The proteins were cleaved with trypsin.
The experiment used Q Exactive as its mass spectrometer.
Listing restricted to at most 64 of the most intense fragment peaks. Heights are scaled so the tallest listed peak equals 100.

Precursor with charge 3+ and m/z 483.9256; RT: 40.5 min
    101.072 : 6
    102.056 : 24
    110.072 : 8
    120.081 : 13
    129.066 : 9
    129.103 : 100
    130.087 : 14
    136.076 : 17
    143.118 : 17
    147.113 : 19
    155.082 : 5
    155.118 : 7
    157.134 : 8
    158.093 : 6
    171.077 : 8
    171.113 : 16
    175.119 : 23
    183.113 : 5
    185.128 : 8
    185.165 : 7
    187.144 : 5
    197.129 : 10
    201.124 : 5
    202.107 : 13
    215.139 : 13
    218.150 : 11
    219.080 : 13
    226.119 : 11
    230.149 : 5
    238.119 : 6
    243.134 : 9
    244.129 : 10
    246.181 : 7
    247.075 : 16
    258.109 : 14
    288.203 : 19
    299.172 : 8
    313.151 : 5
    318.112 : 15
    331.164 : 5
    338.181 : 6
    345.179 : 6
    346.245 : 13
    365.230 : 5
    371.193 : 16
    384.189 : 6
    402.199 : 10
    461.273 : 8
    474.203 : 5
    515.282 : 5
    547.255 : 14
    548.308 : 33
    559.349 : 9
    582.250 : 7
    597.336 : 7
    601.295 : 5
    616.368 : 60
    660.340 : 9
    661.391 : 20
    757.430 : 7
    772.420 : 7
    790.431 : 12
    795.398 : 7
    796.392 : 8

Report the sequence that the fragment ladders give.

The neutral mass calculated from the precursor m/z 483.9256 and charge 3+ is 1448.755 Da.

The y ions, taken from the C-terminus, build up from water plus a proton (19.018):
y1 147.113: +128.095 = K
y2 218.150: +71.037 = A
y3 346.245: +128.095 = K
y4 461.273: +115.028 = D
y5 548.308: +87.035 = S
y6 661.391: +113.083 = L/I
y7 790.431: +129.040 = E
From the last y ion to the intact peptide (MH+): 659.33 = an open gap

b ladder, starting at 1.007 for a proton, read from the N-terminus:
b2 230.149: +229.142 = possibly K + T
b3 345.179: +115.030 = D
b5 547.255: +202.076 = possibly A + M, or C + V, or D + S, or T + T
b6 660.340: +113.085 = L/I

The steps fix (229.142 Da)D(202.076 Da)LELSDKAK, where a mass stands for residues that they leave open. Mass does not tell L from I, so L stands for either.

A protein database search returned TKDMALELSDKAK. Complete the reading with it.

- TK: calculated 229.143, observed 229.142
- MA: calculated 202.078, observed 202.076
The peptide's calculated mass is 1448.754 Da.

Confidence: firm
Fragment matches:
| m/z | ion |
|---|---|
| 129.103 | y(1)-H2O |
| 548.308 | y(5) |
| 102.056 | immonium E |
| 661.391 | y(6) |
| 147.113 | y(1) |
| 318.112 | internal DMA |
| 547.255 | b(5) |
| 130.087 | y(1)-NH3 |
| 346.245 | y(3) |
| 790.431 | y(7) |
| 218.150 | y(2) |
| 402.199 | internal SDKA |
| 660.340 | b(6) |
| 461.273 | y(4) |
| 772.420 | y(7)-H2O |
| 345.179 | b(3) |
| 201.124 | y(2)-NH3 |
| 230.149 | b(2) |
| 313.151 | internal SDK-H2O |
| 331.164 | internal SDK |